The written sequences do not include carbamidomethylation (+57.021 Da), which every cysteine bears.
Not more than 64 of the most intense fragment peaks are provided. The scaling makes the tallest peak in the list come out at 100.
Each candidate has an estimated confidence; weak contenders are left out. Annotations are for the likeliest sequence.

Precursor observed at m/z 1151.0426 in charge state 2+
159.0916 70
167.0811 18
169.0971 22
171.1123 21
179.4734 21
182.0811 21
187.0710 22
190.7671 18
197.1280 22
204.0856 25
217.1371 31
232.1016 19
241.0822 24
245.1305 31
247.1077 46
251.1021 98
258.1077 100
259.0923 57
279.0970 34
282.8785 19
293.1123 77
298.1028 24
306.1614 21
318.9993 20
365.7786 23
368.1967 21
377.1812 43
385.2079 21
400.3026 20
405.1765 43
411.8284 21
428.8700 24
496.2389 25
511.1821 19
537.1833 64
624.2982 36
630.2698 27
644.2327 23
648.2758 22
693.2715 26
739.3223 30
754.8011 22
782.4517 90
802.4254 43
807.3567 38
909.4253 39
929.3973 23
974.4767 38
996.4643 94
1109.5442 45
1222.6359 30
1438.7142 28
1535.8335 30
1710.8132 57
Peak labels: imm W (159.0916) | b(3) (258.1077) | a(4) (377.1812) | b(4) (405.1765) | y(4) (496.2389) | y(5) (624.2982) | b(6)-H2O (630.2698) | b(6) (648.2758) | y(6) (739.3223) | y(8) (909.4253) | y(9) (996.4643) | y(10) (1109.5442) | y(11) (1222.6359) | y(13) (1438.7142) | y(16) (1710.8132)
Proposed sequence: AADFWGTNSEILSGLDQEYGK
Conf.: 0.99
Mods: none; Monoisotopic mass: 2300.0597 Da; Mass error: +4.8 ppm; Bond coverage: 12 of 20; Source protein: Transport and golgi organization 2 homolog (Drosophila) (TANGO2, A0A671YMG7); Position in protein: 36-56; Species: Sparus aurata; Neutral mass: 2300.071 Da; Residues whose order the peaks leave open: A1-D3, T7-N8, S9-E10, G14-L15, E18-K21

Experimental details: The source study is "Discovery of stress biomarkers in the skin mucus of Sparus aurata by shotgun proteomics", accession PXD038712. Sample from Sparus aurata. The digest was prepared with trypsin. Source instrument: Q Exactive.